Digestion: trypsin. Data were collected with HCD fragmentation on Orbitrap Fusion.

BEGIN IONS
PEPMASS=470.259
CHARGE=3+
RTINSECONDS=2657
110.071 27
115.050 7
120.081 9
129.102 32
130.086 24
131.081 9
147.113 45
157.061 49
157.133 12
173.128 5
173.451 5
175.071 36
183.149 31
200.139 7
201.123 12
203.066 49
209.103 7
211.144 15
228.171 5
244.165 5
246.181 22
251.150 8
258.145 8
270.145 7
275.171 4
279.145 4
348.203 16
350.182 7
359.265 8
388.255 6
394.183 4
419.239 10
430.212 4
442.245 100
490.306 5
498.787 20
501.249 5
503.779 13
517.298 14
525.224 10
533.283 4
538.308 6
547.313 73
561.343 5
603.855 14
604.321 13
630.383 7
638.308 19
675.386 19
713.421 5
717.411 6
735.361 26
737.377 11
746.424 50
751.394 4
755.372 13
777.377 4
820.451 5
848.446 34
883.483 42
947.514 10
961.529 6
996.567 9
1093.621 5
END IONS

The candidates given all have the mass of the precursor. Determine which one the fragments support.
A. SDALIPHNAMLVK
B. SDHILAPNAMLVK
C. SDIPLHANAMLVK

C, sequence SDIPLHANAMLVK.

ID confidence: 99%
Marked peaks: y1 = 147.113; y2 = 246.181; y3 = 359.265; y4 = 490.306; y5 = 561.343; y6 = 675.386; y7 = 746.424; y8 = 883.483; y8++ = 442.245; y9 = 996.567; y9++ = 498.787; y10 = 1093.621; y10++ = 547.313; y11++ = 603.855; b2 = 203.066; y1-H2O = 129.102; y1-NH3 = 130.086; y2-H2O = 228.171; a2 = 175.071; internal IP-CO = 183.149; internal HA = 209.103; internal IP = 211.144; internal LH = 251.150; internal PLH = 348.203; internal HANA = 394.183; internal PLHA = 419.239; internal NAML = 430.212; internal PLHAN = 533.283; internal PLHANA = 604.321; imm H = 110.071
Another precursor seems to contribute: IKEGDFSIELQK [z=3] - y2 = 275.171; y3 = 388.255; y4 = 517.298; y5 = 630.383; y6 = 717.411; b7 = 777.377